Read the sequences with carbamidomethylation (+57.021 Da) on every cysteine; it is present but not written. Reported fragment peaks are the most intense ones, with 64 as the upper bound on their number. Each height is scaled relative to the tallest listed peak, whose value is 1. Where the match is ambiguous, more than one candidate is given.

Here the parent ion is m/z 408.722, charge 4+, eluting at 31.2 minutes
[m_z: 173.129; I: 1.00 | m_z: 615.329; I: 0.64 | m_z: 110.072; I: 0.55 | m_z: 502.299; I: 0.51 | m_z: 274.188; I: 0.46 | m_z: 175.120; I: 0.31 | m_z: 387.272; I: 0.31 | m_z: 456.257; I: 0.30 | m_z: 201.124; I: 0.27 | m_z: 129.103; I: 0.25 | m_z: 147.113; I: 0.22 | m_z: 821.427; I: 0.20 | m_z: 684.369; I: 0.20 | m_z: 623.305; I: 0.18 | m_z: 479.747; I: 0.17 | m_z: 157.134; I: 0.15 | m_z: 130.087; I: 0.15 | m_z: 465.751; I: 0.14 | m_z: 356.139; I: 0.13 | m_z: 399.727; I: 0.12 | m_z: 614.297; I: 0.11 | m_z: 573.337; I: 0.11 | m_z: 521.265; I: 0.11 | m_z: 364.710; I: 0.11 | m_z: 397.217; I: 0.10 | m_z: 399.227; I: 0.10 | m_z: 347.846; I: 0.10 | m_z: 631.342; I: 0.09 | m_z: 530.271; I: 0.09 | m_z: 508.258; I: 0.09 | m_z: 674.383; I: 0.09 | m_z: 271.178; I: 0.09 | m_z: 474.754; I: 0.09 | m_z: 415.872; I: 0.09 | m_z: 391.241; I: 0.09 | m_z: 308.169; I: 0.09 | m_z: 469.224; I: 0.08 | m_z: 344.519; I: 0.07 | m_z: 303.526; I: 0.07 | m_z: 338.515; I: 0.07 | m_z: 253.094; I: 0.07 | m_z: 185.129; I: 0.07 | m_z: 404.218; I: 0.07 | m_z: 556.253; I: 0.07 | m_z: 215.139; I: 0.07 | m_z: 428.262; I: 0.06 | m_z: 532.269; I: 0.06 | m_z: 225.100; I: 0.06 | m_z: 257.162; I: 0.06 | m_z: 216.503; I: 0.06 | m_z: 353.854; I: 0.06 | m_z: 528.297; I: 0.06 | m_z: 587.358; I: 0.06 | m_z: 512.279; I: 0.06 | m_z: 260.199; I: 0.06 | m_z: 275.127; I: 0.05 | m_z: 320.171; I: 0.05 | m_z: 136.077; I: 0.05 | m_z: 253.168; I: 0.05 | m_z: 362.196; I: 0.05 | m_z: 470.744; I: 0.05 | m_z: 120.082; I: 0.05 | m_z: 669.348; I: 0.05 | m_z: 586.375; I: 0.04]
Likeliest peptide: LRGELDHHTADIVR
How sure: 0.99
Also possible: none found
Molecular formula: C69H114N24O22 | Calculated mass: 1630.8540 Da | Intensity explained: 52% | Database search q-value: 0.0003 | Neutral mass: 1630.859 Da | Residues the ladder does not order: L1-E4
Labelled peaks: 110.072 (imm H), 175.120 (y1), 225.100 (internal DH-CO), 253.094 (internal DH), 253.168 (b2-NH3), 257.162 (y2-NH3), 274.188 (y2), 275.127 (internal HH), 320.171 (b8 3+), 353.854 (b9 3+), 387.272 (y3), 397.217 (y7-H2O 2+), 399.227 (internal ADIV), 404.218 (parent-H2O 4+), 415.872 (b11 3+), 428.262 (a4), 456.257 (b4), 465.751 (y8-H2O 2+), 470.744 (b8-H2O 2+), 474.754 (y8 2+), 479.747 (b8 2+), 502.299 (y4), 521.265 (b9-H2O 2+), 530.271 (b9 2+), 532.269 (y9 2+), 573.337 (y5), 614.297 (b11-H2O 2+), 623.305 (b11 2+), 674.383 (y6), 684.369 (b6), 821.427 (b7)

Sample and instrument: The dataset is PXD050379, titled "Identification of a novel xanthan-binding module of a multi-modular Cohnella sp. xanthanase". This sample is of Cohnella sp. origin. Experimental condition: strain: 56 VKM B-36720; genome: JAZDQE000000000; material: culture supernatant (secretome); extract: in-gel tryptic digest. Enzymatic digestion was performed using trypsin. Fragmentation: HCD; instrument: Q Exactive HF.